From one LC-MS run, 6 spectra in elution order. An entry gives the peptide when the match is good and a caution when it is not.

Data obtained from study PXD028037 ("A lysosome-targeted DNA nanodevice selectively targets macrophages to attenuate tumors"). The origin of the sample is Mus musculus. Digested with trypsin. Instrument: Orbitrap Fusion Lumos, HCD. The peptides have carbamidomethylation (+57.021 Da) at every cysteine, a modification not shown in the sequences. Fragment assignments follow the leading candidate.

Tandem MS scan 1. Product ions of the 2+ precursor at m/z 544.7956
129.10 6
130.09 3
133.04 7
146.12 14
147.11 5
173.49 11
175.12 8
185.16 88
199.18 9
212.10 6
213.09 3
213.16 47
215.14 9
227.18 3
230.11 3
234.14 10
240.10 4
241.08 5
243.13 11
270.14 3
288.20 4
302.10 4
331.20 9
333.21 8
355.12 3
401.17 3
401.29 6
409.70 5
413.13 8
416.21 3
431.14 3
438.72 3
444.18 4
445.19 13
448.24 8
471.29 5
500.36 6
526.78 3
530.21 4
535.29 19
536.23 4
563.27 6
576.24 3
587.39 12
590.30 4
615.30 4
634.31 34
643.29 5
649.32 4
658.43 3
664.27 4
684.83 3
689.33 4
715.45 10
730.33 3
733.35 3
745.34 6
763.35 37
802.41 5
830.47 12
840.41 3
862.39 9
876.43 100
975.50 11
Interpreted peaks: {"y1-H2O": 129.10, "y1-NH3": 130.09, "y1": 147.11, "a2": 185.16, "b2": 213.16, "internal LE-CO": 215.14, "y2": 234.14, "internal LE": 243.13, "internal ADD": 302.10, "y3": 333.21, "internal ADDV": 401.17, "y8 2+": 438.72, "y4": 448.24, "y5": 563.27, "y6": 634.31, "y7-H2O": 745.34, "y7": 763.35, "y8": 876.43, "y9": 975.50}
Matches:
  IVLEADDVSK 0.99
Elemental formula: C47H81N11O18; Explained intensity: 60%; Bonds covered: 9 of 9; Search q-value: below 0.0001; Observed mass: 1087.577 Da

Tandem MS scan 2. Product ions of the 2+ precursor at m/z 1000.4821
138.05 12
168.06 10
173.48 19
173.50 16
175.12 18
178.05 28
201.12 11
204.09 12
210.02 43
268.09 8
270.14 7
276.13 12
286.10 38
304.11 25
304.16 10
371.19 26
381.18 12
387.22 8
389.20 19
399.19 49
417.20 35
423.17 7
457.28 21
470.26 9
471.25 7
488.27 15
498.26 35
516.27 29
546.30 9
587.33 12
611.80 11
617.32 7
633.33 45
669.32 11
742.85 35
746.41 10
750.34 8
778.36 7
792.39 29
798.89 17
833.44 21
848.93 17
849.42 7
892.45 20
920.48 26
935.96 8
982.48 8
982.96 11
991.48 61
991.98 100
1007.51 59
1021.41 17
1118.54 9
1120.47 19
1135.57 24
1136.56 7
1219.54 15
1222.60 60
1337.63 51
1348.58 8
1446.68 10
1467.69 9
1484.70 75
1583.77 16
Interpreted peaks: {"y1": 175.12, "internal SL": 201.12, "b3-H2O": 286.10, "b3": 304.11, "y2": 304.16, "internal SSLV": 387.22, "a4": 389.20, "b4-H2O": 399.19, "b4": 417.20, "a5": 488.27, "b5-H2O": 498.26, "b5": 516.27, "y4": 546.30, "y11 2+": 611.80, "y5": 633.33, "y12 2+": 669.32, "y13 2+": 742.85, "b7": 778.36, "y14 2+": 792.39, "y7": 833.44, "y15 2+": 848.93, "y16 2+": 892.45, "y8": 920.48, "y17 2+": 935.96, "p-H2O 2+": 991.48, "p-NH3 2+": 991.98, "y9": 1007.51, "y10-NH3": 1118.54, "y10": 1135.57, "y11": 1222.60, "y12": 1337.63, "y13": 1484.70, "y14": 1583.77}
Matches:
  ESSLVFDSQSSSISNKER 0.99
Elemental formula: C82H134N24O34; Explained intensity: 70%; Bonds covered: 15 of 17; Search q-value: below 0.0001; Observed mass: 1998.950 Da

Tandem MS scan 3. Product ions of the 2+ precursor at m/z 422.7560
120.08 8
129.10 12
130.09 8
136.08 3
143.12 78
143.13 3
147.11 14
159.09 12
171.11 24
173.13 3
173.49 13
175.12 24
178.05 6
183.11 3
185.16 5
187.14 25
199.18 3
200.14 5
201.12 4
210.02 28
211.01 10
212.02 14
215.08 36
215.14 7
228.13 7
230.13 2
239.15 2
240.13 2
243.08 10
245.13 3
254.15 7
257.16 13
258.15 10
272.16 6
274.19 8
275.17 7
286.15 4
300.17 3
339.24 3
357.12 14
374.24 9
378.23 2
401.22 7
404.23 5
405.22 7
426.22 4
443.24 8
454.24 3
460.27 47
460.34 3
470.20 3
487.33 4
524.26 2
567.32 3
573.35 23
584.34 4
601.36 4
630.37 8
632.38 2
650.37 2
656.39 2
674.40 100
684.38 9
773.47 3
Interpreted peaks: {"a2": 143.12, "immonium W": 159.09, "b2": 171.11, "internal VT-CO": 173.13, "y1": 175.12, "internal VT-H2O": 183.11, "internal TL-CO": 187.14, "internal VT": 201.12, "internal TL": 215.14, "b3-H2O": 254.15, "y2-NH3": 257.16, "b3": 272.16, "y2": 274.19, "internal WV": 286.15, "internal LW": 300.17, "y6-H2O 2+": 378.23, "internal TLW": 401.22, "y3-NH3": 443.24, "y3": 460.27, "y4": 573.35, "y5-H2O": 656.39, "y5": 674.40, "y6": 773.47}
Matches:
  AVTLWVR 0.99
Elemental formula: C40H65N11O9; Explained intensity: 58%; Bonds covered: 6 of 6; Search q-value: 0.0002; Observed mass: 843.497 Da

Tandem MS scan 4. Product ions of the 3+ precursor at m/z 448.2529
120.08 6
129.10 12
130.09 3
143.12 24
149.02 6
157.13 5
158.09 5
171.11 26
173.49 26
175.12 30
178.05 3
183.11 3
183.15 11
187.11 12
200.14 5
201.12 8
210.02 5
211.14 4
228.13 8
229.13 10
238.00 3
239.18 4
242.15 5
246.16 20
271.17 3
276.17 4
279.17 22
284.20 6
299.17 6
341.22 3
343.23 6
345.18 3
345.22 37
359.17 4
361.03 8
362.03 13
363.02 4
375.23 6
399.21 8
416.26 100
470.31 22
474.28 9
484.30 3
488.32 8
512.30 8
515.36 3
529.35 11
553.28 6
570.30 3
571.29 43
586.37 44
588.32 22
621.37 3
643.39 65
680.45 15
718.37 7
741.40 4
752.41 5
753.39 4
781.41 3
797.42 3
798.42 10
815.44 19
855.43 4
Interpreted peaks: {"y1-NH3": 158.09, "y1": 175.12, "y2": 276.17, "y3": 375.23, "b3": 399.21, "y4-H2O": 470.31, "a4": 484.30, "y4": 488.32, "b4": 512.30, "y6": 718.37, "b7": 855.43}
Matches:
  RQNLLDDLVTR 0.90
Elemental formula: C56H99N19O19; Explained intensity: 13%; Bonds covered: 7 of 10; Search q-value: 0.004; Observed mass: 1341.737 Da

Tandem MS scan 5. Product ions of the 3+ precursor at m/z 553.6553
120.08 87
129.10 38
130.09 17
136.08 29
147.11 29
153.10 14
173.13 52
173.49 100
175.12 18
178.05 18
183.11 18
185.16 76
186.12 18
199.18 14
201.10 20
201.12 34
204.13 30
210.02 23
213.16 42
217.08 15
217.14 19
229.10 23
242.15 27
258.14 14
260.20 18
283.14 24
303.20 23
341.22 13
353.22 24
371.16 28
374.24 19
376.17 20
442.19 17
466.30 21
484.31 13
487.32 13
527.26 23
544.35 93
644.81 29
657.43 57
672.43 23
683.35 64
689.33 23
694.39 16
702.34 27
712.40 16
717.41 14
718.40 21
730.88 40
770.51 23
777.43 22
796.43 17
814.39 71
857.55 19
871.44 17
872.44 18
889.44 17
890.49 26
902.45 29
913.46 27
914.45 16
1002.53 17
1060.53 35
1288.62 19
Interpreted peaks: {"y1-H2O": 129.10, "y1-NH3": 130.09, "y1": 147.11, "b2": 186.12, "y2": 204.13, "internal GLA": 242.15, "y3": 303.20, "internal GLAV": 341.22, "y4": 374.24, "y5": 487.32, "y6": 544.35, "y7": 657.43, "b6": 689.33, "y8": 770.51, "y9": 857.55, "b8-H2O": 871.44, "b8-H2O isotope": 872.44, "b8": 889.44, "b9": 1002.53}
Matches:
  GKTIECISLIGLAVGK 0.99
Elemental formula: C73H131N19O22S; Explained intensity: 28%; Bonds covered: 11 of 15; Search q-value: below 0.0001; Observed mass: 1657.944 Da

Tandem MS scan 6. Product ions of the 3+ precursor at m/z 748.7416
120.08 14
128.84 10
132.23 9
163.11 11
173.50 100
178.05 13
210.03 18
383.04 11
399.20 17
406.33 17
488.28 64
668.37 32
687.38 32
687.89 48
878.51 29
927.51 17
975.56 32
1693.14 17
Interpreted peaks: {"immonium F": 120.08, "internal PPGF": 399.20, "y9 2+": 488.28, "y6": 668.37, "y13 2+": 687.38, "y13 2+ isotope": 687.89, "y8": 878.51, "y9": 975.56}
Matches:
  VDFAELPVPPGFPPIPGLEPR 0.60
Observed mass: 2243.203 Da